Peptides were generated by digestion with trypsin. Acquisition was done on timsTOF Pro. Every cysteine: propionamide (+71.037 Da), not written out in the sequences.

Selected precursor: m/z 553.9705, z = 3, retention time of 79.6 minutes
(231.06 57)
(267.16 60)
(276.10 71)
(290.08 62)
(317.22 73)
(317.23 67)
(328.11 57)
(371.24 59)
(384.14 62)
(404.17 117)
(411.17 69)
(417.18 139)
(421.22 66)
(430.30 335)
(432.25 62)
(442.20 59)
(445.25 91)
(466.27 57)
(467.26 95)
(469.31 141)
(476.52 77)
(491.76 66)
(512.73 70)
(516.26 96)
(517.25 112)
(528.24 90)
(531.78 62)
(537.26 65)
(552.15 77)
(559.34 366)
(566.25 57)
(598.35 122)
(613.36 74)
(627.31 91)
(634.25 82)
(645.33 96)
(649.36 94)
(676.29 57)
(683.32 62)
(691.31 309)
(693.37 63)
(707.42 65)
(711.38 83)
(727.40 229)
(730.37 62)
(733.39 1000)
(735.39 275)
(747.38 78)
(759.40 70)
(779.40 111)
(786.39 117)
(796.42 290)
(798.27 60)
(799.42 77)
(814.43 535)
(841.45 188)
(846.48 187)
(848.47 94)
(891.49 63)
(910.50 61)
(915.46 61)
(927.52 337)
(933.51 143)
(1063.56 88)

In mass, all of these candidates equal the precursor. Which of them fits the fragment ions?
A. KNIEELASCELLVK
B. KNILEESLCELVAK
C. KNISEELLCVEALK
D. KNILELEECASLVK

Candidate B.

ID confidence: 99%
Labelled peaks: 317.22 is y3; 417.18 is internal LCE; 430.30 is y4; 467.26 is y8++; 469.31 is b4; 531.78 is y9++; 559.34 is y5; 598.35 is b5; 727.40 is b6; 733.39 is y6; 796.42 is b7-H2O; 814.43 is b7; 846.48 is y7; 910.50 is b8-NH3; 927.52 is b8; 933.51 is y8